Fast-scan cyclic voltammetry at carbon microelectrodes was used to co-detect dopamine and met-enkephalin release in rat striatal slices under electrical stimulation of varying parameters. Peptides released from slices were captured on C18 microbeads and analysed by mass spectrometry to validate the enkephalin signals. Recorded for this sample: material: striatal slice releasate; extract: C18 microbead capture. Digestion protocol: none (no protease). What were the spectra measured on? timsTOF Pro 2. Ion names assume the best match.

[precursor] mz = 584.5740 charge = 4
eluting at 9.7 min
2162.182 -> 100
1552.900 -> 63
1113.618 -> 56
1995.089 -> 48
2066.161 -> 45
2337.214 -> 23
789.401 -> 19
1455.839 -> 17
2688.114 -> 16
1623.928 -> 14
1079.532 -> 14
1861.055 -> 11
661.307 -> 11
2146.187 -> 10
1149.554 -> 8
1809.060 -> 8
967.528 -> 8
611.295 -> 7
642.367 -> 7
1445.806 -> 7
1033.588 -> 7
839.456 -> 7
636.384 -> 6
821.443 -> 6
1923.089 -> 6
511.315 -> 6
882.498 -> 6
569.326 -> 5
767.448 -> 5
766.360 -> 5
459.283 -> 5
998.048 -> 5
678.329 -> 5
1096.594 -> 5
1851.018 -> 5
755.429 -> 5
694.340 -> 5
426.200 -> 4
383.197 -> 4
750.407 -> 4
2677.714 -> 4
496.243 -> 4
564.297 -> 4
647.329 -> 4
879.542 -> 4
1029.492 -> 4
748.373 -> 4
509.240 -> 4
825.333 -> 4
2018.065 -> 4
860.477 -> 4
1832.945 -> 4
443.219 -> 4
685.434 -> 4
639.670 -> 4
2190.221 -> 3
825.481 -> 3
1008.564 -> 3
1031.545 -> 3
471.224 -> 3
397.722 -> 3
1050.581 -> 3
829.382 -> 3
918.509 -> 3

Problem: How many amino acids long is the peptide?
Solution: Peptide length = 23 residues.

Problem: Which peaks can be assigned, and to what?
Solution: 383.20: b9-18^2; 443.22: int KDAQ; 509.24: b6-18; 661.31: y6; 694.34: b8-18; 755.43: y22^3; 766.36: b9-17; 789.40: y7; 998.05: y19^2; 1033.59: y20^2; 1096.59: y10-17; 1113.62: y10; 1455.84: y13; 1552.90: y14; 1623.93: y15; 1809.06: y17; 1861.06: b19; 1995.09: y19; 2066.16: y20; 2146.19: y21-17

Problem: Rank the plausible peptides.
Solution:
* ATPAADGKAPLTKPVKKDAQAEK, very strong

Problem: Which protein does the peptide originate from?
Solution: Cell cycle exit and neuronal differentiation protein 1 (Cend1, Q5FVI4), residues 26 to 48.